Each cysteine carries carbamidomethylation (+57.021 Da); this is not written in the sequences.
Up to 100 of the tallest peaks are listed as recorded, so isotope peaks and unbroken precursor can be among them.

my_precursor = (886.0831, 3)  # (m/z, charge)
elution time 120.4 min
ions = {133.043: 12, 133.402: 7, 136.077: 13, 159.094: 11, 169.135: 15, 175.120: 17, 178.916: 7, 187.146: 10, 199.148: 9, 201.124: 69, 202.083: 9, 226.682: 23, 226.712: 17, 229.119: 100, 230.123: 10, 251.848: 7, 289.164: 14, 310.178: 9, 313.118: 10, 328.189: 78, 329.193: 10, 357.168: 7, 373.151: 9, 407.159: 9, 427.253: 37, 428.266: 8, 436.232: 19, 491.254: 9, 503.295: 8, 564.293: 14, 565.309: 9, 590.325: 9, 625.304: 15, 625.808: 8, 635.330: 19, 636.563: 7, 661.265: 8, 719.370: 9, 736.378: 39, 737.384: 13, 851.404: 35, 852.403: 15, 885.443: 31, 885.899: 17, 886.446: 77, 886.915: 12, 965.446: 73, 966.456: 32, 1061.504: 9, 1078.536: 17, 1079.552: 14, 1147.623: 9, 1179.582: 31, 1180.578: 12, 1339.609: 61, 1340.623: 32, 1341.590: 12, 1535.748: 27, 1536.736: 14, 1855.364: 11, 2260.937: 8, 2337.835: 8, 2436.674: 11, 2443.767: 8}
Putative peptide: DLVVYENSSNPVCTLNDTAQFNR (prob. 99%)
PTMs: only the fixed ones; Monoisotopic mass: 2655.2235 Da; Matched intensity: 67%; Bonds covered: 17 of 22; Taxon: Homo sapiens
Matched peaks: b2 229.119, b3 328.189, y8 965.446, a2 201.124, y11 1339.609, y6 736.378, b4 427.253, y7 851.404, y8 iso1 966.456, y11 iso1 1340.623, y10 1179.582, y13 1535.748, y5 635.330, y3 436.232, y9 1078.536, y1 175.120, y7 iso1 852.403, y2 289.164, y4 564.293, y6 iso1 737.384, imm Y 136.077, y10 iso1 1180.578, imm C(cam) 133.043, b2 iso1 230.123, b3 iso1 329.193, b6 719.370, b5 590.325, internal NS 202.083, internal VVYE 491.254, y9-NH3 1061.504, b3-H2O 310.178, internal YEN 407.159

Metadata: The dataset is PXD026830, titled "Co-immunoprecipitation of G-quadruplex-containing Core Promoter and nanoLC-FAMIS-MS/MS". The sample was obtained from Homo sapiens. Experimental condition: strain: HEK293T; material: nuclear extract; extract: pull-down with biotinylated G4-containing core promoter DNA; treatment: vehicle (DMSO). Cleaved with trypsin. The peptide ions were fragmented by HCD; the mass spectrometer was Orbitrap Exploris 480.